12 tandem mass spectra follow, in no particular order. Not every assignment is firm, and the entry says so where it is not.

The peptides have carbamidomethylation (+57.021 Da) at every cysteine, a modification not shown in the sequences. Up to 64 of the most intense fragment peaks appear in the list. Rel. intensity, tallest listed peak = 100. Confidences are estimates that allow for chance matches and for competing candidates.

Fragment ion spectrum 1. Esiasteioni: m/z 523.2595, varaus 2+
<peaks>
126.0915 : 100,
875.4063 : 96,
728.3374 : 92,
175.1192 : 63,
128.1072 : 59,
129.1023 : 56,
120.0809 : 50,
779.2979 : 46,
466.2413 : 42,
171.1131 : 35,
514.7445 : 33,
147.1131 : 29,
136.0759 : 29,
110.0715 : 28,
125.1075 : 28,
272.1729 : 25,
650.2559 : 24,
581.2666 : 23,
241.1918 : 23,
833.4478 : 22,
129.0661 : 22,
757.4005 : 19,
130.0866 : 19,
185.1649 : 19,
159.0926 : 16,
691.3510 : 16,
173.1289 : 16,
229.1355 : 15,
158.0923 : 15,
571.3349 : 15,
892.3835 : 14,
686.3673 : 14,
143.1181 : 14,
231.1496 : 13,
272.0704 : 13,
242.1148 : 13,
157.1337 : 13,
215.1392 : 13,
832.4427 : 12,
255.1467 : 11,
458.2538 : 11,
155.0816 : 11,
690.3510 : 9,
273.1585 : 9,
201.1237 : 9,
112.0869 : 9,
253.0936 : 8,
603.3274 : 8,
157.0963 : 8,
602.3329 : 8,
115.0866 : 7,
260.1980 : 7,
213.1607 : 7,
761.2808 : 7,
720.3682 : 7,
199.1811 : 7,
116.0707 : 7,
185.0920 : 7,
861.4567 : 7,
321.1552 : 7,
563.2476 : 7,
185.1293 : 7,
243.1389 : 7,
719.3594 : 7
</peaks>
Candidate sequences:
  [Acetyl]-KFFDQYR (prob. 90%)
Modifications: acetylation on the N-terminus; Explained intensity: 37%; Backbone bonds with an ion: 5 of 6; Protein: Desmoplakin (DSP, P15924); Taxon: Homo sapiens
What each peak is: 175.1192 is y1, 466.2413 is y3, 581.2666 is y4, 728.3374 is y5, 875.4063 is y6, 171.1131 is b1, 158.0923 is y1-NH3, 321.1552 is y2-NH3, 563.2476 is b4-NH3, 143.1181 is a1, 514.7445 is p-NH3^2, 112.0869 is imm. R-NH3, 120.0809 is imm. F, 136.0759 is imm. Y

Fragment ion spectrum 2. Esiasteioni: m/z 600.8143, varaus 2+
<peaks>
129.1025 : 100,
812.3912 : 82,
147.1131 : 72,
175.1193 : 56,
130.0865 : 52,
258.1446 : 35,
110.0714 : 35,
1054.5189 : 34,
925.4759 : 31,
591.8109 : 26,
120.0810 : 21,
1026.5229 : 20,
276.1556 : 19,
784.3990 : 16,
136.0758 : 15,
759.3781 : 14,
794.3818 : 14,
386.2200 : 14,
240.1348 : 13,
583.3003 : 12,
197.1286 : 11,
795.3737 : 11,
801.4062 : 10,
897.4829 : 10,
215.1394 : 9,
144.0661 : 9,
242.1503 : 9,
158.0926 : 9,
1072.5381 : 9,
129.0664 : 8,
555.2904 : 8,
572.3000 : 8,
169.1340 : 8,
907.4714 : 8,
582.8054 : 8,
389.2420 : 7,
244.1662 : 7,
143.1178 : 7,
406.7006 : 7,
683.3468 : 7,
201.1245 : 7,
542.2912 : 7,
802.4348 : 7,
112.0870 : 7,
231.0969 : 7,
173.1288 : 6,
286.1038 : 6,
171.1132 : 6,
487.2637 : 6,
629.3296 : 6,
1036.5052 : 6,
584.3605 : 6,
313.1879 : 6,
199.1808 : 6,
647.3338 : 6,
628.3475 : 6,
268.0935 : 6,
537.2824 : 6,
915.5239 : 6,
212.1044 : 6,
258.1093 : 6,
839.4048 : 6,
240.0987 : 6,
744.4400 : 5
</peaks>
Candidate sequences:
  [Acetyl]-ENLRQEIEK (prob. 80%)
What each peak is: 147.1131 is y1, 276.1556 is y2, 389.2420 is y3, 915.5239 is y7, 286.1038 is b2, 555.2904 is b4, 683.3468 is b5, 812.3912 is b6, 406.7006 is b6^2, 925.4759 is b7, 1054.5189 is b8, 129.1025 is y1-H2O, 130.0865 is y1-NH3, 258.1446 is y2-H2O, 268.0935 is b2-H2O, 537.2824 is b4-H2O, 794.3818 is b6-H2O, 907.4714 is b7-H2O, 1036.5052 is b8-H2O, 144.0661 is a1, 258.1093 is a2, 784.3990 is a6, 897.4829 is a7, 1026.5229 is a8, 591.8109 is p-H2O^2, 112.0870 is imm. R-NH3

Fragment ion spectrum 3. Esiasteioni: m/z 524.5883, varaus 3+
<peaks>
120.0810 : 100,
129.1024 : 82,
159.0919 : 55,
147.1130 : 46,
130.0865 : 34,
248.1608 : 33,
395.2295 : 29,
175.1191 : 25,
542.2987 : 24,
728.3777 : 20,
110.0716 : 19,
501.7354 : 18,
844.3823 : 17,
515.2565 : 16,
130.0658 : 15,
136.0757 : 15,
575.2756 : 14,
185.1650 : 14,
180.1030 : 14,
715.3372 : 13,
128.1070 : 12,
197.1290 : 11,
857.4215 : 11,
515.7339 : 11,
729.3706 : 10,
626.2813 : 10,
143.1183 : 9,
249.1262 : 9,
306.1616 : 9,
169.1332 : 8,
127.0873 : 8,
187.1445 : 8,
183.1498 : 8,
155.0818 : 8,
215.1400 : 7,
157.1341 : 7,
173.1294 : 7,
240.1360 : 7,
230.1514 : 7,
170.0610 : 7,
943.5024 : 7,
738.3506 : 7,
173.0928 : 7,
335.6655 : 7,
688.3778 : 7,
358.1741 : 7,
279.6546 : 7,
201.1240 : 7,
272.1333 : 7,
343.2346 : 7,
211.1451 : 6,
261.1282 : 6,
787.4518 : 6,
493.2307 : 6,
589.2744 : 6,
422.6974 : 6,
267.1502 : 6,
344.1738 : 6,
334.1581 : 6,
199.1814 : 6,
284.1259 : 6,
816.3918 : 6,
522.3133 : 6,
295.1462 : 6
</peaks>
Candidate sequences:
  N[Deamidated]RKDAEEWFFTK (prob. 90%)
Modifications: deamidation on N1; Explained intensity: 60%; Backbone bonds with an ion: 8 of 11; Protein: Keratin, type I cytoskeletal 14 (KRT14, P02533); Taxon: Homo sapiens
What each peak is: 147.1130 is y1, 248.1608 is y2, 395.2295 is y3, 542.2987 is y4, 728.3777 is y5, 857.4215 is y6, 272.1333 is b2, 515.2565 is b4, 715.3372 is b6, 358.1741 is b6^2, 844.3823 is b7, 422.6974 is b7^2, 515.7339 is b8^2, 589.2744 is b9^2, 129.1024 is y1-H2O, 130.0865 is y1-NH3, 230.1514 is y2-H2O, 249.1262 is b4-H2O^2, 267.1502 is internal FF-CO, 295.1462 is internal FF, 306.1616 is internal WF-CO, 334.1581 is internal WF, 120.0810 is imm. F, 159.0919 is imm. W

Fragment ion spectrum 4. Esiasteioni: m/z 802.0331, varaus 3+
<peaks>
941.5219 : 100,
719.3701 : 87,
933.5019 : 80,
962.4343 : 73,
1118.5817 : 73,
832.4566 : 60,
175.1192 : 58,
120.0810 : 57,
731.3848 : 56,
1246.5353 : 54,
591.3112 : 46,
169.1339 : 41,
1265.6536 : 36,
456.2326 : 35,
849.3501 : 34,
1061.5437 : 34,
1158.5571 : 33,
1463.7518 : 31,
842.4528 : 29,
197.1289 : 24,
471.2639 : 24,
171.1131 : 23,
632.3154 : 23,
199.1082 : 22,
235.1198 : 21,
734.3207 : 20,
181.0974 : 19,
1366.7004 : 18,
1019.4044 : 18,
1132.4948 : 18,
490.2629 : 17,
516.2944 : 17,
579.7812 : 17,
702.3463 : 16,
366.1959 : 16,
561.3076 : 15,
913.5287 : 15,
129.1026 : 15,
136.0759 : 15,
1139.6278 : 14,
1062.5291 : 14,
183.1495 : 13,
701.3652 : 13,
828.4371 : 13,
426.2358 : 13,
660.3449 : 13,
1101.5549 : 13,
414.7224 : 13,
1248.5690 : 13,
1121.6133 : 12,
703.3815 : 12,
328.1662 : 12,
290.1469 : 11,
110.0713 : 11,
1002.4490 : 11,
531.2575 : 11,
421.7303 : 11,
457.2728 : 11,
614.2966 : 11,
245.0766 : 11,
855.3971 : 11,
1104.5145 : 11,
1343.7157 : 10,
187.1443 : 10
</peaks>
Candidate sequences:
  [Acetyl]-DSFDDRGPSLNPVLDYDHGSR (prob. 50%)
What each peak is: 175.1192 is y1, 456.2326 is y4, 734.3207 is y6, 849.3501 is y7, 962.4343 is y8, 531.2575 is y9^2, 1158.5571 is y10, 579.7812 is y10^2, 245.0766 is b2, 1019.4044 is b9, 1132.4948 is b10, 1246.5353 is b11, 110.0713 is imm. H, 120.0810 is imm. F, 136.0759 is imm. Y

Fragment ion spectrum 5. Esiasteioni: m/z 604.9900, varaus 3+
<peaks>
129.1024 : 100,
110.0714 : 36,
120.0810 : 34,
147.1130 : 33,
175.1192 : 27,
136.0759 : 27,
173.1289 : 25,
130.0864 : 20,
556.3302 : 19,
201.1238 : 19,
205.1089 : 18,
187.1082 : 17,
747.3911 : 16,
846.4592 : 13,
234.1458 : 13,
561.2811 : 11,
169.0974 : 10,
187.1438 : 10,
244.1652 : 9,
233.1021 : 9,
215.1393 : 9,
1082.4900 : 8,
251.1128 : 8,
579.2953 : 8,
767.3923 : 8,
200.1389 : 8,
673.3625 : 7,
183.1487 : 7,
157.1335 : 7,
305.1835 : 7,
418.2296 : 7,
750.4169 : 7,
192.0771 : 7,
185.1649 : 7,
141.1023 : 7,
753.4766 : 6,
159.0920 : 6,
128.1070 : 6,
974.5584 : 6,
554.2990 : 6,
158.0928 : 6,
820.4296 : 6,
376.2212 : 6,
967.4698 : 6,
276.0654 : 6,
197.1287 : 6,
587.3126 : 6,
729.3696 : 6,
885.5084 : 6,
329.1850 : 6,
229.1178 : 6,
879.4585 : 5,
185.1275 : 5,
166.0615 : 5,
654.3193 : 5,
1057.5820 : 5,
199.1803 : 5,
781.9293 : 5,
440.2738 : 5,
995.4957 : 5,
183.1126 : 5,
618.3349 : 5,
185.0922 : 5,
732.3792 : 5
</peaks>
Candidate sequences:
  [Acetyl]-AHSIQIM[Oxidation]KVEEIAASK (prob. 85%)
Modifications: acetylation on the N-terminus and oxidation on M7; Explained intensity: 42%; Backbone bonds with an ion: 9 of 15; Protein: Large ribosomal subunit protein eL20 (RPL18A, Q02543); Taxon: Homo sapiens
What each peak is: 147.1130 is y1, 234.1458 is y2, 305.1835 is y3, 376.2212 is y4, 747.3911 is y7, 846.4592 is y8, 974.5584 is y9, 781.9293 is y14^2, 251.1128 is b2, 579.2953 is b5, 129.1024 is y1-H2O, 130.0864 is y1-NH3, 673.3625 is y12-NH3^2, 233.1021 is b2-H2O, 561.2811 is b5-H2O, 654.3193 is b11-NH3^2, 329.1850 is internal SIQ, 110.0714 is imm. H

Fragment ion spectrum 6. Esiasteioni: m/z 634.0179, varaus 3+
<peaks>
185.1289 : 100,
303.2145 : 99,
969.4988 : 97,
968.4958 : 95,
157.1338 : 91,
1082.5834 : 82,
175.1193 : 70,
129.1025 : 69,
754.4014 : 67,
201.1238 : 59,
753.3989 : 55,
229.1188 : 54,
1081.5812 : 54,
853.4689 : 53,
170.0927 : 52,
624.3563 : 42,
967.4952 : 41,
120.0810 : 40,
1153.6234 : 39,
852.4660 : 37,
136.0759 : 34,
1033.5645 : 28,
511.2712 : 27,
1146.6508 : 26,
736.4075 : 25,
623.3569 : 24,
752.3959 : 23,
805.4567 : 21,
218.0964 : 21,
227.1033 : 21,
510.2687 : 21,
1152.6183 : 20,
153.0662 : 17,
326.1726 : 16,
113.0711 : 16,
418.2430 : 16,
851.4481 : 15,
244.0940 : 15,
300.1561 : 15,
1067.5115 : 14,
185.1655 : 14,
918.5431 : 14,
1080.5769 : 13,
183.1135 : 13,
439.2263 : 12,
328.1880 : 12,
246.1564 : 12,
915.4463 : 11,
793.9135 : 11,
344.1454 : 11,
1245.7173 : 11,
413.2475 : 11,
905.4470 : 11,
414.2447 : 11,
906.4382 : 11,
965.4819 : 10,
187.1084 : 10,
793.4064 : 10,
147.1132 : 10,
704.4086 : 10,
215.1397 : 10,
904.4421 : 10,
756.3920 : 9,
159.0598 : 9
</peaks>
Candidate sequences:
  LSLS[Formyl]PEVLDLTSNSLKR (prob. 80%)
  [Formyl]-LSLSPEVLDLTSNSLKR (prob. 5%)
Positional isomers that this scan does not fully resolve.
Protein: Laminin subunit alpha-3 (LAMA3, Q16787); Taxon: Homo sapiens
What each peak is, assuming the first: 175.1193 is y1, 303.2145 is y2, 704.4086 is y6, 805.4567 is y7, 918.5431 is y8, 1033.5645 is y9, 1146.6508 is y10, 1245.7173 is y11, 623.3569 is y11^2, 736.4075 is y13^2, 793.9135 is y14^2, 201.1238 is b2, 754.4014 is b7, 183.1135 is b2-H2O, 326.1726 is internal LS[Formyl]P, 328.1880 is internal VLD

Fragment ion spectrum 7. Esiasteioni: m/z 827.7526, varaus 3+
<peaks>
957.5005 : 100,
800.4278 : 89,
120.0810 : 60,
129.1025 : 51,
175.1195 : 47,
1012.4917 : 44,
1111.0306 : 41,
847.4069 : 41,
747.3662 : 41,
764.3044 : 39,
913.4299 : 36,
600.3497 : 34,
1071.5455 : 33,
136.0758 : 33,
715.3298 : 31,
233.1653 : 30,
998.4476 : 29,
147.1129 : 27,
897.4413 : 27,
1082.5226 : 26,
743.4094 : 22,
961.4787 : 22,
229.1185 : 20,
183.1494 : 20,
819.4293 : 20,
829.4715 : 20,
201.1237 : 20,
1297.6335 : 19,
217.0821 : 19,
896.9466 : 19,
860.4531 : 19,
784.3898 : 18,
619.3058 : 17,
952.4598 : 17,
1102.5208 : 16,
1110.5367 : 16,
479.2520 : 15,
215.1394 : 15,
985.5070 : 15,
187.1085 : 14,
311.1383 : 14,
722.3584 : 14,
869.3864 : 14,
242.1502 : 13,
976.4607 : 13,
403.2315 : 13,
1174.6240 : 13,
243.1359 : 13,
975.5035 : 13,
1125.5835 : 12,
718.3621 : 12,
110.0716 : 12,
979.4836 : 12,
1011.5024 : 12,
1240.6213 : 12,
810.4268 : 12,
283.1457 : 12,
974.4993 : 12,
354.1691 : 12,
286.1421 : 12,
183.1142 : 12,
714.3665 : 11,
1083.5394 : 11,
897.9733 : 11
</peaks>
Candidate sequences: unidentified

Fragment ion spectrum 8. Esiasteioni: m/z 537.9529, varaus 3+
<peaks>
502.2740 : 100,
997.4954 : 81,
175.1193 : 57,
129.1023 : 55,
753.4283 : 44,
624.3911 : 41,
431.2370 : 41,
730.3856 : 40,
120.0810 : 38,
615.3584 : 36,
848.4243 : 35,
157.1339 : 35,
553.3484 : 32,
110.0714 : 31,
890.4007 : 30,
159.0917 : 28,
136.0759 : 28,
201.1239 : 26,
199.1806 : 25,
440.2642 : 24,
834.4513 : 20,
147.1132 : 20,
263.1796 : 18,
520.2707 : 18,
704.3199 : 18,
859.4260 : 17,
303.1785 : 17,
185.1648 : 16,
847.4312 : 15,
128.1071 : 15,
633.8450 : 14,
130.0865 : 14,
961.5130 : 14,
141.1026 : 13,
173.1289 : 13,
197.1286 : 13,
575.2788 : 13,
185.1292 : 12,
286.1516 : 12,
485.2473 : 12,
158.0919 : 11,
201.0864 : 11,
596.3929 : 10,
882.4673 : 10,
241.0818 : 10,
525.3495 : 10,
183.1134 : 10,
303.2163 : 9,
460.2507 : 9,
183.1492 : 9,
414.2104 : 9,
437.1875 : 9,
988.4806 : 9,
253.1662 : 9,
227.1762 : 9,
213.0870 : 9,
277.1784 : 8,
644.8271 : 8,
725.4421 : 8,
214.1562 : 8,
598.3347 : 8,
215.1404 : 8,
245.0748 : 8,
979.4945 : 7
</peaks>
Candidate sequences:
  [Acetyl]-LRQLAEEDLAQQR (prob. 60%)
What each peak is: 175.1193 is y1, 303.1785 is y2, 431.2370 is y3, 502.2740 is y4, 615.3584 is y5, 730.3856 is y6, 859.4260 is y7, 988.4806 is y8, 440.2642 is b3, 553.3484 is b4, 277.1784 is b4^2, 624.3911 is b5, 753.4283 is b6, 882.4673 is b7, 997.4954 is b8, 158.0919 is y1-NH3, 286.1516 is y2-NH3, 414.2104 is y3-NH3, 485.2473 is y4-NH3, 598.3347 is y5-NH3, 979.4945 is b8-H2O, 128.1071 is a1, 525.3495 is a4, 596.3929 is a5, 157.1339 is internal LA-CO, 185.1292 is internal LA, 201.0864 is internal AE

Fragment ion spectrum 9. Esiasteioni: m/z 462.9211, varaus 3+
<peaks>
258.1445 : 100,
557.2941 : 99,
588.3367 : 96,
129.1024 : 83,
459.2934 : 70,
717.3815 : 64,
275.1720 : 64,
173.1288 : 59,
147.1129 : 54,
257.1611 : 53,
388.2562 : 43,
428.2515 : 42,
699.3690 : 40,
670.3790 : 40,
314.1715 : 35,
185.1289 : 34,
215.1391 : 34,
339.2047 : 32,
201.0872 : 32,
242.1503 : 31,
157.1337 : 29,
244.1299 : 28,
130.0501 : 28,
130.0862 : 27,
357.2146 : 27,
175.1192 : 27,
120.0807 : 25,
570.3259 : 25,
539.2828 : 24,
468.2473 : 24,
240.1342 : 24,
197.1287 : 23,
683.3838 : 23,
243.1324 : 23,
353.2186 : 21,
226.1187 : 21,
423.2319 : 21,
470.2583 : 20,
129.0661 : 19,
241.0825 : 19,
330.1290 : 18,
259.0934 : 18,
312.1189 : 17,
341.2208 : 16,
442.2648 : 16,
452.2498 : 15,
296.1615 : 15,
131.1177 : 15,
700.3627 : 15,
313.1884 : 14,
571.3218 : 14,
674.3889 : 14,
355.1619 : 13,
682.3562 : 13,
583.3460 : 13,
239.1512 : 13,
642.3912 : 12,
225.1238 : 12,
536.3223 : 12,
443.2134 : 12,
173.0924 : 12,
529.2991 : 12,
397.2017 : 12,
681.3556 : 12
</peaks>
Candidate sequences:
  N[Deamidated]KLAELEEALQK (prob. 99%)
Modifications: deamidation on N1; Explained intensity: 74%; Backbone bonds with an ion: 10 of 11; Protein: Keratin, type II cytoskeletal 5 (KRT5, P13647); Taxon: Homo sapiens
What each peak is: 147.1129 is y1, 275.1720 is y2, 388.2562 is y3, 459.2934 is y4, 588.3367 is y5, 717.3815 is y6, 244.1299 is b2, 357.2146 is b3, 428.2515 is b4, 557.2941 is b5, 670.3790 is b6, 129.1024 is y1-H2O, 130.0862 is y1-NH3, 257.1611 is y2-H2O, 258.1445 is y2-NH3, 442.2648 is y4-NH3, 570.3259 is y5-H2O, 699.3690 is y6-H2O, 226.1187 is b2-H2O, 339.2047 is b3-H2O, 539.2828 is b5-H2O, 529.2991 is a5, 157.1337 is internal LA-CO, 173.0924 is internal AE-CO, 185.1289 is internal LA, 201.0872 is internal AE, 215.1391 is internal EL-CO, 225.1238 is internal EL-H2O, 241.0825 is internal EE-H2O, 242.1503 is internal LQ, 243.1324 is internal EL, 259.0934 is internal EE, 296.1615 is internal LAE-H2O, 312.1189 is internal EEA-H2O, 313.1884 is internal ALQ, 314.1715 is internal LAE, 330.1290 is internal EEA, 443.2134 is internal AELE

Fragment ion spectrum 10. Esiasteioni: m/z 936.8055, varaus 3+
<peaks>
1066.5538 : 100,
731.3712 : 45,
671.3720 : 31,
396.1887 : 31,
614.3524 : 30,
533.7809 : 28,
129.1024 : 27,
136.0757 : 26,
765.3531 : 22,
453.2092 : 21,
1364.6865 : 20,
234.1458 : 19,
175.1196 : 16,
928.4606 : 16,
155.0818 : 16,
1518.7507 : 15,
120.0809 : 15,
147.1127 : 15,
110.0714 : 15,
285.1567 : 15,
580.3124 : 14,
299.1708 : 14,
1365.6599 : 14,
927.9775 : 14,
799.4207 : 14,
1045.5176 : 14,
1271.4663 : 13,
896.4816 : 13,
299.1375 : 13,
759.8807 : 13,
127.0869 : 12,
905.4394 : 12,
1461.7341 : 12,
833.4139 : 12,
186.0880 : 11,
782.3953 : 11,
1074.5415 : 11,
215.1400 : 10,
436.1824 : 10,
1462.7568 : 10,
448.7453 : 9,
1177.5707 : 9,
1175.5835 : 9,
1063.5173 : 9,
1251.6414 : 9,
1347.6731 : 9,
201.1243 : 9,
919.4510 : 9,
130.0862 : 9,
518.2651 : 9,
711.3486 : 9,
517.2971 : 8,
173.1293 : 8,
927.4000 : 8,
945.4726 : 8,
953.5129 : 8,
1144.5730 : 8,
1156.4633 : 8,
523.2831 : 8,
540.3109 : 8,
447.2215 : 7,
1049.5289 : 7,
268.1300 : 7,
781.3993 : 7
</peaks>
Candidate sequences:
  QGLLQGMAYTVQGPP[Oxidation]GQP[Oxidation]GPQGPP[Oxidation]GISK (prob. 75%)
What each peak is: 147.1127 is y1, 234.1458 is y2, 517.2971 is y5, 614.3524 is y6, 671.3720 is y7, 896.4816 is y9, 448.7453 is y9^2, 953.5129 is y10, 1066.5538 is y11, 533.7809 is y11^2, 1251.6414 is y13, 1364.6865 is y14, 1461.7341 is y15, 731.3712 is y15^2, 1518.7507 is y16, 759.8807 is y16^2, 186.0880 is b2, 299.1708 is b3, 540.3109 is b5, 799.4207 is b8, 1063.5173 is b10, 1347.6731 is b13, 129.1024 is y1-H2O, 130.0862 is y1-NH3, 1049.5289 is y11-NH3, 1177.5707 is y12-NH3, 523.2831 is b5-NH3, 580.3124 is b6-NH3, 711.3486 is b7-NH3, 781.3993 is b8-H2O, 782.3953 is b8-NH3, 1045.5176 is b10-H2O, 1144.5730 is b11-H2O, 127.0869 is internal GP-CO, 155.0818 is internal GP, 173.1293 is internal TV-CO, 201.1243 is internal TV, 268.1300 is internal GPP[Oxidation], 285.1567 is internal VQG, 299.1375 is internal P[Oxidation]GQ, 396.1887 is internal QGPP[Oxidation], 453.2092 is internal P[Oxidation]GPQG, 136.0757 is imm. Y

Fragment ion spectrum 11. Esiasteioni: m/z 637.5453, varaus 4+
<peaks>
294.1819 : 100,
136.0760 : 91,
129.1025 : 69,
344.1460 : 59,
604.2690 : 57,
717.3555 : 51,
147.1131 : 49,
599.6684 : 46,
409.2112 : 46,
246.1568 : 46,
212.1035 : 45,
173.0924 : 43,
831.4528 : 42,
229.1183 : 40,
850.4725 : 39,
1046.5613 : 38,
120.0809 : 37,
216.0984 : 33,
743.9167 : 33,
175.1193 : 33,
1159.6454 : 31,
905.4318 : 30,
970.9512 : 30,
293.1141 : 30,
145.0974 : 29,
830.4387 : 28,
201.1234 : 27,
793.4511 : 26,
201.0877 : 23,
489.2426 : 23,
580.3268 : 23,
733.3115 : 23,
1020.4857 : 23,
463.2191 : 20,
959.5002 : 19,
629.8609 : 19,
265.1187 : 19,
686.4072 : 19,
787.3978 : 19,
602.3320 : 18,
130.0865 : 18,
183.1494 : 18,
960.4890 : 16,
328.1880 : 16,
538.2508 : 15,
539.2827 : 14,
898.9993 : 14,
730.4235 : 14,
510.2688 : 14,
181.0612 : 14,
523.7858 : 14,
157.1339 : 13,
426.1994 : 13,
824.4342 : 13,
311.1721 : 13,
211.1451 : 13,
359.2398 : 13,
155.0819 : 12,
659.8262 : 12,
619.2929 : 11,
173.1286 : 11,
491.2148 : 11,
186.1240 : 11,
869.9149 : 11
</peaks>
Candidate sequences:
  SQYEVMAEQN[Deamidated]RKDAEAWFTSR (prob. 65%)
  SQYEVMAEQ[Deamidated]NRKDAEAWFTSR (prob. 20%)
Positional isomers that this scan does not fully resolve.
Protein: Keratin, type I cytoskeletal 19 (KRT19, P08727); Taxon: Homo sapiens
What each peak is, assuming the first: 175.1193 is y1, 510.2688 is y4, 869.9149 is y14^2, 905.4318 is y15^2, 970.9512 is y16^2, 1020.4857 is y17^2, 216.0984 is b2, 120.0809 is imm. F, 136.0760 is imm. Y

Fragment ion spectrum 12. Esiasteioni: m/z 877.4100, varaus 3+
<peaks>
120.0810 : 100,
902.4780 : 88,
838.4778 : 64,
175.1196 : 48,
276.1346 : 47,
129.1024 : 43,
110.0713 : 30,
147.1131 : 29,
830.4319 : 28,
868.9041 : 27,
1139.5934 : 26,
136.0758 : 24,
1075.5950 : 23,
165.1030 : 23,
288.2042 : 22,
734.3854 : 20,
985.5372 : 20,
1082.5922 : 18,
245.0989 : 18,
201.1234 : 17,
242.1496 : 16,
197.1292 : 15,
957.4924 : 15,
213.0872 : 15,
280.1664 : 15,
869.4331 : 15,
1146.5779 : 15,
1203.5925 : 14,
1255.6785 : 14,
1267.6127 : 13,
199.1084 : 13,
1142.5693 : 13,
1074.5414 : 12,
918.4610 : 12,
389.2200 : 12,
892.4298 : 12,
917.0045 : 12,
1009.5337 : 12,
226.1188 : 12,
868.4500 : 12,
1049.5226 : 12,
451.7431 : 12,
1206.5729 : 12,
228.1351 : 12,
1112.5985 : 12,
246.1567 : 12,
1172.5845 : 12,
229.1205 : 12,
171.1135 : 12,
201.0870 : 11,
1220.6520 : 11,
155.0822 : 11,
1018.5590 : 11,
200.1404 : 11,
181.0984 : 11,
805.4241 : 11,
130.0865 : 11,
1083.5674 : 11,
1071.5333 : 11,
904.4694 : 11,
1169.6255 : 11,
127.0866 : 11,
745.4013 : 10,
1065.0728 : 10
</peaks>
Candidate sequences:
  FQLQEVM[Oxidation]MEFQGPMPAGM[Dioxidation]LIER (prob. 35%)
What each peak is: 175.1196 is y1, 918.4610 is y8, 1049.5226 is y9, 1146.5779 is y10, 1203.5925 is y11, 276.1346 is b2, 389.2200 is b3, 745.4013 is b6, 892.4298 is b7, 226.1188 is internal PAG, 120.0810 is imm. F

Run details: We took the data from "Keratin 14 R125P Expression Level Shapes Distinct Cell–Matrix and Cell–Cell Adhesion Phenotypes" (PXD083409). Material from Homo sapiens was analysed. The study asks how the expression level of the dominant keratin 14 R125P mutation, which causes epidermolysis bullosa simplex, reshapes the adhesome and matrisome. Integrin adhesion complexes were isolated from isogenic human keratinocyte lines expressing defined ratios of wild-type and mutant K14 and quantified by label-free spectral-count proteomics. Cells grown 72 h, crosslinked with DTBP, lysed in RIPA, cell bodies washed off, adhesion complexes scraped, acetone-precipitated, in-gel trypsin digested; nanoLC-MS/MS (UltiMate 3000, Q Exactive HF, 60 min gradient), Mascot/Scaffold spectral counting. The sample: material: integrin adhesion complexes from keratinocytes; time: 72 h culture; extract: DTBP-crosslinked integrin adhesion complex isolation, in-gel trypsin digestion. Proteolysis: trypsin. MS instrument: Q Exactive HF.